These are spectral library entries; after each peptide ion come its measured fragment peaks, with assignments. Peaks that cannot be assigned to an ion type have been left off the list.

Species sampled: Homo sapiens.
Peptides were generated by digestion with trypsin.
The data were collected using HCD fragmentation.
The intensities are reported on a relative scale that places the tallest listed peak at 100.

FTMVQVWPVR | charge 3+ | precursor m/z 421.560
186.124 [5] = y3²⁺
197.128 [4] = internal PV
221.128 [11] = a2
228.134 [9] = internal VQ
231.113 [19] = b2-H2O
233.095 [5] = internal TM
249.123 [11] = b2
270.650 [4] = y4-NH3²⁺
274.187 [5] = y2
353.229 [6] = y3-H2O
354.211 [9] = y3-NH3
359.174 [8] = internal MVQ
362.153 [25] = b3-H2O
371.240 [100] = y3
380.162 [12] = b3
451.236 [8] = a4
479.232 [12] = b4
557.318 [33] = y4
589.280 [4] = b5-H2O
607.288 [8] = b5
656.387 [13] = y5
Conf.: near certain, 99%

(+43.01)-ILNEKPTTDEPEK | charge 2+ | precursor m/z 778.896
129.103 [58] = a1
130.087 [8] = y1-NH3
147.113 [21] = y1
157.097 [42] = b1
199.108 [6] = internal PT
227.103 [13] = internal EP
228.134 [16] = internal LN
244.093 [19] = internal NE
258.145 [10] = y2-H2O
270.181 [17] = b2
357.178 [17] = internal LNE
373.209 [51] = y3
384.224 [9] = b3
484.243 [19] = y4-H2O
502.253 [18] = y4
513.268 [8] = b4
544.228 [9] = internal PTTDE
898.410 [7] = y8-H2O
916.427 [100] = y8
1044.525 [17] = y9
1173.568 [7] = y10
1287.597 [14] = y11
Conf.: near certain, 99%